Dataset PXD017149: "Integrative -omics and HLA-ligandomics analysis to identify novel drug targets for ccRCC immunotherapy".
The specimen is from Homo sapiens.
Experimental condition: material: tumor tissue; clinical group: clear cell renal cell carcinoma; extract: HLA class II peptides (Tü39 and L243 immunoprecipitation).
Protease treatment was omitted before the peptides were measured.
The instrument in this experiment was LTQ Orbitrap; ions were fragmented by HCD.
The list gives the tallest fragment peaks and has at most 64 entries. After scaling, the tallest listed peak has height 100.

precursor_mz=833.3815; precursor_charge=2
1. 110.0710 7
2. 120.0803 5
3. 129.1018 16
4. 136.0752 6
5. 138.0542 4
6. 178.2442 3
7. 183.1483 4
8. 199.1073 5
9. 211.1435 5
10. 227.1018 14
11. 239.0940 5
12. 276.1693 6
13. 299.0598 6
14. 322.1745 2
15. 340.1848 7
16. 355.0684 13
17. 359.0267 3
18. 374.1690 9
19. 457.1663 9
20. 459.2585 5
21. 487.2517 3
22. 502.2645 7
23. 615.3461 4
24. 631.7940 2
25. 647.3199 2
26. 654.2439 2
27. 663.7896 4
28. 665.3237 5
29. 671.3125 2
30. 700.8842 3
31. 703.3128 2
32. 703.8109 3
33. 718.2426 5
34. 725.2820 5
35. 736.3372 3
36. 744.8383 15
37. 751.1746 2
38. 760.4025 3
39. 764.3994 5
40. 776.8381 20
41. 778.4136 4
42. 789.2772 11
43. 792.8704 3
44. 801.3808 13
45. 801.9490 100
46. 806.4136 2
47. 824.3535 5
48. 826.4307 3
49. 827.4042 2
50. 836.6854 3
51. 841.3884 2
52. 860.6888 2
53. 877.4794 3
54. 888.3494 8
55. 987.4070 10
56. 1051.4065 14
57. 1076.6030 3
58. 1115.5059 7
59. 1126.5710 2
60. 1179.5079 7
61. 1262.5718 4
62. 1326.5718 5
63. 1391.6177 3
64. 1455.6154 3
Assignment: IPEFKYVANM(+15.99)HGDE
Confidence in the match: 99%
Other contenders: nothing close
PTMs: oxidation on M10
Molecular formula: C74H108N18O24S
Theoretical neutral mass: 1664.7505 Da
Explained intensity: 52%
Bond coverage: 9 of 13
Taxon: Homo sapiens
Order taken from the database: N9-M10, H11-E14
Annotated peaks: 110.0710 = Imm-H, 120.0803 = Imm-F, 136.0752 = Imm-Y, 183.1483 = a_2, 211.1435 = b_2, 322.1745 = b_3-H2O, 340.1848 = b_3, 374.1690 = PEF internal, 457.1663 = y_4, 459.2585 = a_4, 487.2517 = b_4, 502.2645 = PEFK internal, 615.3461 = b_5, 631.7940 = y_11-CH4SO^2, 654.2439 = y_6-CH4SO, 663.7896 = y_11^2, 665.3237 = PEFKY internal, 718.2426 = y_6, 725.2820 = y_7-CH4SO, 744.8383 = y_13-CH4SO^2, 760.4025 = b_6-H2O, 764.3994 = PEFKYV internal, 776.8381 = y_13^2, 778.4136 = b_6, 789.2772 = y_7, 801.3808 = parent-CH4SO^2, 824.3535 = y_8-CH4SO, 877.4794 = b_7, 888.3494 = y_8, 987.4070 = y_9-CH4SO, 1051.4065 = y_9, 1115.5059 = y_10-CH4SO, 1179.5079 = y_10, 1262.5718 = y_11-CH4SO, 1326.5718 = y_11, 1391.6177 = y_12-CH4SO, 1455.6154 = y_12